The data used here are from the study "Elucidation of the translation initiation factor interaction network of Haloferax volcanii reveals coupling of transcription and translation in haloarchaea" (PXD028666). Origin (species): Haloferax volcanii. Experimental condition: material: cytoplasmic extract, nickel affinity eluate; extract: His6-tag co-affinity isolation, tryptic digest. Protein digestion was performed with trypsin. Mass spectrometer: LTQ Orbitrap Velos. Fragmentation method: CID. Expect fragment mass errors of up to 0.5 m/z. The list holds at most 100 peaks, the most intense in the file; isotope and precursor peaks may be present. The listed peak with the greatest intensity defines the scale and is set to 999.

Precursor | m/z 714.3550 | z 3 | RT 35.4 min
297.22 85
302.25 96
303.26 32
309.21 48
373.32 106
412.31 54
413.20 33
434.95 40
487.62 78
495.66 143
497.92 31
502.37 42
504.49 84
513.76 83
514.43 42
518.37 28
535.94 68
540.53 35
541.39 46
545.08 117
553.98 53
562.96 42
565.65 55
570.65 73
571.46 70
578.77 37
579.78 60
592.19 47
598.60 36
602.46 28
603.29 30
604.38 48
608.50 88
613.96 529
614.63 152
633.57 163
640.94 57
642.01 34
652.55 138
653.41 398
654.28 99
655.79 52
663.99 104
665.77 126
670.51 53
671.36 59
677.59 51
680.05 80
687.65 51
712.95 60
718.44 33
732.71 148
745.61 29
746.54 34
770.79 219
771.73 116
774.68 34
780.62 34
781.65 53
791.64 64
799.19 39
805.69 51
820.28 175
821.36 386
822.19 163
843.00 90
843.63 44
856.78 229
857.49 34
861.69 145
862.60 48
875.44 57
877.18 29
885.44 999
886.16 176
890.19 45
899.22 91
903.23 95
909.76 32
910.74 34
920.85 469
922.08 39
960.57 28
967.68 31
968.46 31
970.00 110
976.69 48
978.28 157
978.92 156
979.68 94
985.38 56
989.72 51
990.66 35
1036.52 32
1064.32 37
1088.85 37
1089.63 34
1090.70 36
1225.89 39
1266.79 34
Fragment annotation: 504.49 -> y4; 633.57 -> y5; 732.71 -> y6; 861.69 -> y7; 989.72 -> y8; 495.66 -> y8++; 1088.85 -> y9; 545.08 -> y9++; 1225.89 -> y10; 677.59 -> y11++; 770.79 -> y13++; 821.36 -> y14++; 856.78 -> y15++; 885.44 -> y16++; 920.85 -> y17++; 978.28 -> y18++; 652.55 -> y18+++; 302.25 -> b3; 373.32 -> b4; 602.46 -> b7; 843.63 -> y7-H2O; 412.31 -> b5-H2O; 862.60 -> y7 13C; 990.66 -> y8 13C
Suggested sequence: DADAGATN[+0.9840]AKHVKEVEEVTR - 0.60; else none of these - 0.40